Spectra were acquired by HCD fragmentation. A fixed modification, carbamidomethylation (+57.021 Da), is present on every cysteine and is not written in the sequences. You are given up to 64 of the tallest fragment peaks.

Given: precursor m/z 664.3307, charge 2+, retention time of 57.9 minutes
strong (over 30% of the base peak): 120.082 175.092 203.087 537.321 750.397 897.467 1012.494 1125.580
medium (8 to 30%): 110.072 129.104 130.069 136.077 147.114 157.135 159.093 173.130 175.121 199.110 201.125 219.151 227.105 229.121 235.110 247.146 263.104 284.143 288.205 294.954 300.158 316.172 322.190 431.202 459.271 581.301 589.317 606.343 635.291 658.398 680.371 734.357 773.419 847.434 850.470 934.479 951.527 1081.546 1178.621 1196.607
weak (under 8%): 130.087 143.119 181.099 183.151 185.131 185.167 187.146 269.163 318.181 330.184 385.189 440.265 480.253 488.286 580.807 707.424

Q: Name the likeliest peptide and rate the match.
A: MALDFSGFGNLR
Match probability: 99%

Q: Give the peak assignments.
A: 175.121 y1, 288.205 y2, 459.271 y4, 606.343 y5, 750.397 y7, 897.467 y8, 1012.494 y9, 1125.580 y10, 1196.607 y11, 203.087 b2, 316.172 b3, 431.202 b4, 589.317 y5-NH3, 175.092 a2, 157.135 int. AL-CO, 185.131 int. AL, 201.125 int. LD-CO, 229.121 int. LD, 235.110 int. FS, 263.104 int. DF, 300.158 int. ALD, 120.082 imm. F

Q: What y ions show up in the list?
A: y1, y2, y4, y5, y7, y8, y9, y10 and y11.

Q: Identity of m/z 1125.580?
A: m/z 1125.580 corresponds to y10, i.e. the last 10 residues (LDFSGFGNLR), charge 1+.

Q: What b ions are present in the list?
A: b2, b3 and b4.

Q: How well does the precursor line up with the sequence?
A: The error is +5.9 ppm relative to the theoretical m/z of 664.3268.